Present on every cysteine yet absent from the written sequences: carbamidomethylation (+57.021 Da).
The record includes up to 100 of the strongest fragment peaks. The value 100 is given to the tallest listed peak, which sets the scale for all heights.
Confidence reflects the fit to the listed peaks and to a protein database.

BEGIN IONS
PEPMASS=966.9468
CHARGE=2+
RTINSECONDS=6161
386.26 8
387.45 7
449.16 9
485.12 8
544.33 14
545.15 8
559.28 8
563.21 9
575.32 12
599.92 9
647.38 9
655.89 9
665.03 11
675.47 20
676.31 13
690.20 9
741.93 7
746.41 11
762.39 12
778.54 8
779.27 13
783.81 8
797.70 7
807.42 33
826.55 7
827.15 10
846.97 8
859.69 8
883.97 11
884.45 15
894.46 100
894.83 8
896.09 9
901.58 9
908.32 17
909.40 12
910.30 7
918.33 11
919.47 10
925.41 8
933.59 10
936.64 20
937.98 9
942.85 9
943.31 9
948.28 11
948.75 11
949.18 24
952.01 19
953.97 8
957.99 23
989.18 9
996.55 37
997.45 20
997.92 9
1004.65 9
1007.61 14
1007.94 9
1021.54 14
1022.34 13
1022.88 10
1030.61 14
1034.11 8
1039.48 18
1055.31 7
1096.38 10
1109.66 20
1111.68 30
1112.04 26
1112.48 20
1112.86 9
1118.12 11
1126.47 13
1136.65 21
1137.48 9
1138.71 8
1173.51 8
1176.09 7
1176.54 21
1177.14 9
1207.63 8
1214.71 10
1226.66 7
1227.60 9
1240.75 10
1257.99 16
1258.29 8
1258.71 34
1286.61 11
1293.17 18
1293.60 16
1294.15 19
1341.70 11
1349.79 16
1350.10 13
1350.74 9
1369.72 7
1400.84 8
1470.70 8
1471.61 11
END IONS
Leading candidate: ENFATYAEISPSDFVSR (prob. 90%)
Mods: none | Theoretical neutral mass: 1931.8901 Da | Mass error: -5.7 ppm | Matched intensity: 24% | Bonds covered: 7 of 16 | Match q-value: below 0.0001 | From protein: CASTOR/POLLUX/SYM8 ion channel conserved domain-containing protein (AB1Y20_005779, A0AB34J2Q7) | Residues: 323-339 | Neutral mass: 1931.879 Da
Fragment ions: b5 at 563.21; b7-H2O at 779.27; y7 at 807.42; y8 at 894.46; b8-H2O at 908.32; parent-H2O++ at 957.99; y9 at 1007.61; b9-H2O at 1021.54; b9 at 1039.48; b10 at 1126.47; y10 at 1136.65; y10 13C at 1137.48; y11 at 1207.63; b12-NH3 at 1293.60; y13 at 1471.61

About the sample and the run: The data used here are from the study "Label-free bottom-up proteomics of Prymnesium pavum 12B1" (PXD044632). Biological source: Prymnesium parvum. Sample conditions: strain: 12B1; material: lyophilized cell pellet; extract: tryptic peptides (urea/SDS lysate). The peptides result from digestion with trypsin. Run on Orbitrap Fusion, fragmented with CID. Expect fragment mass errors of up to 0.5 m/z.